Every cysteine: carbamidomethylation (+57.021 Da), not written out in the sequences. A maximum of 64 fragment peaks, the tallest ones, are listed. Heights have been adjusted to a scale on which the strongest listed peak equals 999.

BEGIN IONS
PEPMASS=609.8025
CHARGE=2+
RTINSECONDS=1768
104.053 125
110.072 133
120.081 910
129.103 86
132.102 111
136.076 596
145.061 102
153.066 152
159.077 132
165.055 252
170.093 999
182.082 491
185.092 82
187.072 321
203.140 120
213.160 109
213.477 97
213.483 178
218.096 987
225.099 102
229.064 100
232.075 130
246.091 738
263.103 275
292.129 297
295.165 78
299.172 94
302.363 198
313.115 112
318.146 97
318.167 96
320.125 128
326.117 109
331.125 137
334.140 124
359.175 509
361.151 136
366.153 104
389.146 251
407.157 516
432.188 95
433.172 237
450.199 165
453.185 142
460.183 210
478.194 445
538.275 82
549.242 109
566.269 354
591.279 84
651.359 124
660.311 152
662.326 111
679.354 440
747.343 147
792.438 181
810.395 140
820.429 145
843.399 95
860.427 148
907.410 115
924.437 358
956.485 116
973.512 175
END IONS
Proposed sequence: NMLLSHNNLY - 99%
Mods: none; Formula: C53H83N15O16S; Intensity explained: 37%; Bond coverage: 7 of 9
Ions assigned: 104.05 (imm(M)) | 110.07 (imm(H)) | 136.08 (imm(Y)) | 182.08 (y1) | 218.10 (a2) | 229.06 (b2-NH3) | 246.09 (b2) | 295.17 (y2) | 359.18 (b3) | 366.15 (int HNN) | 453.19 (int SHNN) | 660.31 (y5) | 747.34 (y6) | 810.40 (b7) | 843.40 (y7-NH3) | 860.43 (y7) | 907.41 (b8-NH3) | 924.44 (b8) | 956.49 (y8-NH3) | 973.51 (y8)

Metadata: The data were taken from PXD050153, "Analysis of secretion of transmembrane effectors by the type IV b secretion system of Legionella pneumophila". Sample organism: Legionella pneumophila. The proteins underwent trypsin digestion. Mass spectrometer Q Exactive, fragmentation HCD.